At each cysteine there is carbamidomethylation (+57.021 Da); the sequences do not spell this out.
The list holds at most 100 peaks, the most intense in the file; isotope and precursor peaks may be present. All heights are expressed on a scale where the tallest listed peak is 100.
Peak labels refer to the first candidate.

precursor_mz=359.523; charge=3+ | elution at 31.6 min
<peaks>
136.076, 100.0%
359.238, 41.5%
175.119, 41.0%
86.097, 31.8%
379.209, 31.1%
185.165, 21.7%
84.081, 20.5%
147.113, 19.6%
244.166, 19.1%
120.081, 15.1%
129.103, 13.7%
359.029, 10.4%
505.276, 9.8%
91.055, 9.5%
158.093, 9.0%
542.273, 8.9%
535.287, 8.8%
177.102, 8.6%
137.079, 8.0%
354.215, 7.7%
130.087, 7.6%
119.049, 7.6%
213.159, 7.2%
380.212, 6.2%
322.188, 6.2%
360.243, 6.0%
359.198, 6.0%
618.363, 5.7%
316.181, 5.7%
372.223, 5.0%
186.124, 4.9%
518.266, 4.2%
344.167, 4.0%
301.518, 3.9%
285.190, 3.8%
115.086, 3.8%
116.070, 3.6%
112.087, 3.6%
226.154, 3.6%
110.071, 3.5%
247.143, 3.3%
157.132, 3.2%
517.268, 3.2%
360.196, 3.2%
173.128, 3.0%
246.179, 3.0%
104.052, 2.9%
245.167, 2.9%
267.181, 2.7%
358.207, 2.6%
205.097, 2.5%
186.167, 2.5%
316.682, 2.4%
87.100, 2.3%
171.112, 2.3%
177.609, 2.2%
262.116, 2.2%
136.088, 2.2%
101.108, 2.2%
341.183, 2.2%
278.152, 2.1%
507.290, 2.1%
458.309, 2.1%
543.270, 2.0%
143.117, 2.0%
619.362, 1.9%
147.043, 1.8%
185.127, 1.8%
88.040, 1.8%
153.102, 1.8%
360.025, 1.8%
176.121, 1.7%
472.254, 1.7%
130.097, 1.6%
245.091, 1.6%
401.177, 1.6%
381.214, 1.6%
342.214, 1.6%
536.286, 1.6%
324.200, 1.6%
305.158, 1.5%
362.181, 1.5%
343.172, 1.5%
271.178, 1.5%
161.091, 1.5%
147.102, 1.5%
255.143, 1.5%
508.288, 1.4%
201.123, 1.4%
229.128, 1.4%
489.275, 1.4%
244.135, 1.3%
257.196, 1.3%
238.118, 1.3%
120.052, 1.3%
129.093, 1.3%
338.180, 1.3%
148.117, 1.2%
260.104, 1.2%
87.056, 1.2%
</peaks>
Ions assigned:
y1	175.119
y2	322.188
y3	379.209
y4	542.273
b2	186.124
b3	285.190
b4	372.223
b5	535.287
y1-NH3	158.093
y2-NH3	305.158
y3-NH3	362.181
b3-H2O	267.181
b4-H2O	354.215
b4-H2O^2+	177.609
b5-NH3	518.266
a1	101.108
a3	257.196
a5	507.290
internal-GF-CO	177.102
internal-GF	205.097
Imm-K-NH3	84.081
Imm-R-NH3	112.087
Imm-F	120.081
Imm-Y	136.076
Imm-Y 13C	137.079
y1 13C	176.121
y3 13C	380.212
y3 13C2	381.214
b5 13C	536.286
Call: KGVSYYGFR (high)
PTMs: none; Explained intensity: 48%; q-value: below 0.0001; Source protein: ATP synthase gamma chain (atpG, A0ABY6IES3); Residues: 122-130; Organism: Streptomyces peucetius

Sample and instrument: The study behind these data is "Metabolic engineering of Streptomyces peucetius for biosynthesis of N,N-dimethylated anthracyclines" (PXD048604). The sample analysed here came from Streptomyces peucetius subsp. caesius. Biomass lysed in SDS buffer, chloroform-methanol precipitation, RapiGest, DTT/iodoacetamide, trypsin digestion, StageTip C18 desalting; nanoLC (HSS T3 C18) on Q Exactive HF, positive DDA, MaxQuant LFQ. The proteins were cleaved with trypsin. Instrument used: Q Exactive HF. Fragmentation used: HCD.